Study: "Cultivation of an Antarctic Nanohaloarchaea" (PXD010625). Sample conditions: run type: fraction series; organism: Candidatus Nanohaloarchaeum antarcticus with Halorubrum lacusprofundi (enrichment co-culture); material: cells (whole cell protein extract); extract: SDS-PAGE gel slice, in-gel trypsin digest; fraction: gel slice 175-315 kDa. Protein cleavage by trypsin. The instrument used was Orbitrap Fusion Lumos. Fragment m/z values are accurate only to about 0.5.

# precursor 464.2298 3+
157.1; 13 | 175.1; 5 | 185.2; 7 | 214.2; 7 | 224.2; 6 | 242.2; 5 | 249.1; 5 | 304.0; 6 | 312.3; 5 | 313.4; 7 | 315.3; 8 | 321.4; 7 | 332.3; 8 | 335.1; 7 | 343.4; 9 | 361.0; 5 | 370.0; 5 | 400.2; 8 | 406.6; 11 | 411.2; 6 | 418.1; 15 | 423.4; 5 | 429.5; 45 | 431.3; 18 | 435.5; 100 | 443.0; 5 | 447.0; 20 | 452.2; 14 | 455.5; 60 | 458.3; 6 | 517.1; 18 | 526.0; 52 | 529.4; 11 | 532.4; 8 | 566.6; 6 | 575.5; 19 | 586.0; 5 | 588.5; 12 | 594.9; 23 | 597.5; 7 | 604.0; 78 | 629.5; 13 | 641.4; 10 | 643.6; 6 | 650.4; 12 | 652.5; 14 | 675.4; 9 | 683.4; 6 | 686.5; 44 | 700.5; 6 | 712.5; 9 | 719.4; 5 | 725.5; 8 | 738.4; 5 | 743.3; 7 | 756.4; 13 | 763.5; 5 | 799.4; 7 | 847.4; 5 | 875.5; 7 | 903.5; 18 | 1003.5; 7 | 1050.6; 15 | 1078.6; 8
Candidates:
#1 SPGVFFDH[Carbamidomethyl]DKGK (likely)
#2 SPGVFFDHD[Carbamidomethyl]KGK (long shot)
Peaks accounted for, assuming the first: 332.3 = y3, 641.4 = y5, 321.4 = y5^2+, 756.4 = y6, 903.5 = y7, 452.2 = y7^2+, 1050.6 = y8, 526.0 = y8^2+, 575.5 = y9^2+, 604.0 = y10^2+, 652.5 = y11^2+, 435.5 = y11^3+, 185.2 = b2, 242.2 = b3, 315.3 = y3-NH3, 738.4 = y6-H2O, 157.1 = a2, 214.2 = a3